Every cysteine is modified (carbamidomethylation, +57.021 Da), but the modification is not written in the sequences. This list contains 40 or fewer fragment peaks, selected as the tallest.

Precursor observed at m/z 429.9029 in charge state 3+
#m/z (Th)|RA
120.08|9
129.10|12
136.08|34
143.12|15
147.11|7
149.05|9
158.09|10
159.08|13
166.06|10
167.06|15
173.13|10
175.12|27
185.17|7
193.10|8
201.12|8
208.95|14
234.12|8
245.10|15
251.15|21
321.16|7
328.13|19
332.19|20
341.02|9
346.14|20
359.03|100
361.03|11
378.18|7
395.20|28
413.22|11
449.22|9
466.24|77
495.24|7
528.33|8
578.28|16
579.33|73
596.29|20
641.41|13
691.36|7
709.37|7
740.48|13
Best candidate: IHPM[Oxidation]TIIAGYR (firm, 99%)
Modifications: oxidation on M4
Theoretical neutral mass: 1286.6805 Da
Protein match: T-complex protein 1 subunit beta (CCT2, Q940P8)
Position in protein: 116-126
Precursor neutral mass: 1286.687 Da
Peaks accounted for: imm Y = 136.08, y1-NH3 = 158.09, y1 = 175.12, internal PM[Oxidation] = 245.10, b2 = 251.15, y2-NH3 = 321.16, internal PM[Oxidation]T-H2O = 328.13, internal PM[Oxidation]T = 346.14, y3-NH3 = 378.18, y3 = 395.20, y4-NH3 = 449.22, y4 = 466.24, b4 = 495.24, b5-H2O = 578.28, y5 = 579.33, b5 = 596.29, b6-H2O = 691.36, b6 = 709.37

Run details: Sampled organism(s): Arabidopsis thaliana. Conditions of this sample: strain: Col-0; genotype: wild type; material: seedlings (cotyledons); treatment: none (no lincomycin); time: 6 days after sowing; extract: soluble protein fraction. The peptides result from digestion with trypsin. For these measurements the instrument was Q Exactive.